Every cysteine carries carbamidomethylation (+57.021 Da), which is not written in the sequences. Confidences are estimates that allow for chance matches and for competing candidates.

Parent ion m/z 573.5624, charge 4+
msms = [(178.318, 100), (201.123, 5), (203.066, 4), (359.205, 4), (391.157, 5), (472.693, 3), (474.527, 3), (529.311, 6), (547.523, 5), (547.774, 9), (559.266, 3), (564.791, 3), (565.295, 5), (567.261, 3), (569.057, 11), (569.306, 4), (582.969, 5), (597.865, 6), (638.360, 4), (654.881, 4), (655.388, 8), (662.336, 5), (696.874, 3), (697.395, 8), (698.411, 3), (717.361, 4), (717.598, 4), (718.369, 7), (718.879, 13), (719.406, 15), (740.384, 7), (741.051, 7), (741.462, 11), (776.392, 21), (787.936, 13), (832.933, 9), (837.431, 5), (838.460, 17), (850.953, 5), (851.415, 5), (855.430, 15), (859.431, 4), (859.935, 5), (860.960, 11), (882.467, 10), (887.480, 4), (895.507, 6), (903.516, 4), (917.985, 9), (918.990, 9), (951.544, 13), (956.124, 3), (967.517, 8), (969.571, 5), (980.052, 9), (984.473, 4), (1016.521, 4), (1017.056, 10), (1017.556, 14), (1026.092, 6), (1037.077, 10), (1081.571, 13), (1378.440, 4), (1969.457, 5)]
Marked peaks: [(203.07, "b2"), (359.21, "z3"), (391.16, "c4"), (529.31, "z5"), (569.06, "precursor-H2O 4+"), (569.31, "precursor-NH3 4+"), (582.97, "b16 3+"), (597.87, "z11 2+"), (654.88, "z12 2+"), (662.34, "c12 2+"), (717.36, "c7-H"), (718.37, "c7"), (718.88, "c13 2+"), (719.41, "z13 2+"), (741.46, "z7"), (776.39, "c14 2+"), (787.94, "z14 2+"), (832.93, "c15 2+"), (838.46, "z15 2+"), (855.43, "c8"), (882.47, "c16 2+"), (917.99, "c17 2+"), (951.54, "z17 2+"), (967.52, "c18 2+"), (969.57, "z9"), (980.05, "z18 2+"), (984.47, "c9"), (1017.06, "c19 2+"), (1017.56, "c19 2+ iso1"), (1037.08, "z19 2+"), (1081.57, "c20 2+")]
Peptide: SDNGLITHENKPIDLVAVVEK [secure]
Theoretical neutral mass: 2290.2169 Da
Error: +1.6 ppm
Explained intensity: 52%
Backbone bonds with an ion: 17 of 20
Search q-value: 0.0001
Precursor neutral mass: 2290.220 Da
Order not shown by the fragments: S1-D2, K11-P12

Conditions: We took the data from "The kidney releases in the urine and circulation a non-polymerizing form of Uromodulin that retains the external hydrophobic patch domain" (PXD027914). Experimental condition: organism: Homo sapiens; method: Orbitrap Fusion Lumos, trypsin digest, EThcD. Proteins were subjected to digestion with trypsin. The peptide ions were fragmented by EThcD.